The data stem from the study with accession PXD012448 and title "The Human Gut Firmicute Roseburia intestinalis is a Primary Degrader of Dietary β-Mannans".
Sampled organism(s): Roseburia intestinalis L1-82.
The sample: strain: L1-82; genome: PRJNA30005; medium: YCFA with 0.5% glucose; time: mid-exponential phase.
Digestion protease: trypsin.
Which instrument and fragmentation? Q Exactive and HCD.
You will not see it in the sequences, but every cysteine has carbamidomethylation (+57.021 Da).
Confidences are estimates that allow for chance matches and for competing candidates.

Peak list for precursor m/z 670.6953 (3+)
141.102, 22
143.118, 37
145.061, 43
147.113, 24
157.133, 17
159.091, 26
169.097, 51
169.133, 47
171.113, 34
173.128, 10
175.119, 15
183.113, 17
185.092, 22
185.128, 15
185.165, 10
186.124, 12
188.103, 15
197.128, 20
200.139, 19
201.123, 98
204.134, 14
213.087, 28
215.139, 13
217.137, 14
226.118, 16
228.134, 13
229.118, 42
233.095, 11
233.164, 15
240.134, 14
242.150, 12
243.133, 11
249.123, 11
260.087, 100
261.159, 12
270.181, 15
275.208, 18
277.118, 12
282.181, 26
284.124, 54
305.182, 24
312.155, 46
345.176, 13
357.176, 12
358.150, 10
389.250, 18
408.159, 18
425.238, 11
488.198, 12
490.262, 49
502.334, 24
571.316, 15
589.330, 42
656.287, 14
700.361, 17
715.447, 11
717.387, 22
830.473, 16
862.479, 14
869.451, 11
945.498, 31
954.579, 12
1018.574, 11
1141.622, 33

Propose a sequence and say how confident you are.
AVVENGWLPVDLQVGQTGK [near certain]

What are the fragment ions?
147.113 (y1 +K), 204.134 (y2 +G), 305.182 (y3 +T), 490.262 (y5 +GQ), 589.330 (y6 +V), 717.387 (y7 +Q), 830.473 (y8 +L), 945.498 (y9 +D), 1141.622 (y11 +PV), 571.316 (y11^2), 171.113 (b2 +AV), 270.181 (b3 +V), 869.451 (b8), 186.124 (y2-H2O), 700.361 (y7-NH3), 143.118 (a2), 312.155 (internal-PVD), 357.176 (internal-DLQ), 358.150 (internal-NGW), 425.238 (internal-LPVD), 159.091 (imm. W)

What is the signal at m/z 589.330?
Ion y6 is the peak at m/z 589.330: the last 6 residues (VGQTGK), charge 1+.

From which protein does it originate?
Caffeyl-CoA reductase-Etf complex subunit CarE (etfA, C7G573), residues 262 to 280.